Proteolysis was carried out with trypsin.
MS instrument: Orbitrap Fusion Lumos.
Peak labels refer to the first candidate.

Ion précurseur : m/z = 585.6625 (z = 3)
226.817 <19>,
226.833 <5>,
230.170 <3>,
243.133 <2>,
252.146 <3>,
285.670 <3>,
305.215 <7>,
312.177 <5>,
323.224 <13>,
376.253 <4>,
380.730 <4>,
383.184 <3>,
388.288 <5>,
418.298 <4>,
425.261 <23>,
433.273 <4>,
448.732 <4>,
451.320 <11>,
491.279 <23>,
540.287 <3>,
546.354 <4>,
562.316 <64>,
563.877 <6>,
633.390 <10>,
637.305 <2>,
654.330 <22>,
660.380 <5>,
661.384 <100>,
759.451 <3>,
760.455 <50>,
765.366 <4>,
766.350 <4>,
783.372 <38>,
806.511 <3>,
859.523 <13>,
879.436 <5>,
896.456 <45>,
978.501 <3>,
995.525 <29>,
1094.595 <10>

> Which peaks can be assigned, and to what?
ion	m/z
y2	312.177
y3	425.261
y4	540.287
y5	654.330
y6	783.372
y7	896.456
y7²⁺	448.732
y8	995.525
y9	1094.595
b1	376.253
b2	491.279
b3	562.316
b4	661.384
b5	760.455
b6	859.523
y5-NH3	637.305
y6-H2O	765.366
y6-NH3	766.350
y6-H2O²⁺	383.184
y7-NH3	879.436
y8-NH3	978.501
a4	633.390
int. LE	243.133
intact tag	305.215

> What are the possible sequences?
- [+304.2071]-ADAVVVLENDLHR 99%